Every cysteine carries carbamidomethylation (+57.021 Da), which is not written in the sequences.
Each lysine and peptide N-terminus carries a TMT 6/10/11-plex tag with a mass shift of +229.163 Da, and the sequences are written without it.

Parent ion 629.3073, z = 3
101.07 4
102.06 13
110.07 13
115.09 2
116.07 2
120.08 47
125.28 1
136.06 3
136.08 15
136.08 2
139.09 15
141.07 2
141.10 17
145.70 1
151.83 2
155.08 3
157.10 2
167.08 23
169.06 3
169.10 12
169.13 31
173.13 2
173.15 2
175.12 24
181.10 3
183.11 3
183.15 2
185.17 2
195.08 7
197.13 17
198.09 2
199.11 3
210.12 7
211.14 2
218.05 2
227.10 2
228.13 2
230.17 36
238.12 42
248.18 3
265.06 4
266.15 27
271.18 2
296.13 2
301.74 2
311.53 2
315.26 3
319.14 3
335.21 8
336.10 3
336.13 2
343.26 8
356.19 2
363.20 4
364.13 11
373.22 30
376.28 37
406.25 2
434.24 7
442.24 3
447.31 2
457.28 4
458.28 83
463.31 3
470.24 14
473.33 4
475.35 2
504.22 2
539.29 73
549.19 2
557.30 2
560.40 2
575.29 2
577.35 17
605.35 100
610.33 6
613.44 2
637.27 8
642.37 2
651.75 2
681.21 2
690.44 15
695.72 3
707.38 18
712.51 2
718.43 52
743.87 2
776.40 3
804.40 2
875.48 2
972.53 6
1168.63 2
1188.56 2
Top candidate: IDFIPVS(ph)PAPS(ph)PTR
Probability correct: 0.99
Error: +0.5 ppm
Matched intensity: 68%
Bonds covered: 7 of 13
Protein: PPP2R1A-PPP2R2A-interacting phosphatase regulator 1 (PABIR1, Q96E09)
Taxon: Homo sapiens
Observed mass: 1884.900 Da
Order taken from the database: P5-A9, P10-S11, P12-T13
Explained peaks: 120.08 [F immonium] | 141.10 [internal PA-CO] | 169.10 [internal PA] | 169.13 [internal PV-CO] | 175.12 [y1] | 181.10 [internal PT-H2O] | 183.15 [internal IP-CO] | 197.13 [internal PV] | 199.11 [internal PT] | 211.14 [internal IP] | 230.17 [intact tag] | 265.06 [internal S(ph)P] | 266.15 [internal PAP] | 315.26 [a1] | 319.14 [y5 2+] | 336.10 [internal S(ph)PA] | 343.26 [b1] | 356.19 [y3-NH3] | 364.13 [internal PVS(ph)] | 373.22 [y3] | 442.24 [y4-H3PO4] | 457.28 [internal FIPV] | 458.28 [b2] | 539.29 [y5-H3PO4] | 577.35 [a3] | 605.35 [b3] | 610.33 [y6-H3PO4] | 637.27 [y5] | 690.44 [a4] | 707.38 [y7-H3PO4] | 718.43 [b4]

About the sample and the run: Sampled organism(s): Homo sapiens. Conditions of this sample: strain: MCF-7; material: cells; mixed conditions: estrogen; estrogen plus rapamycin. Tandem mass spectra were obtained on Q Exactive.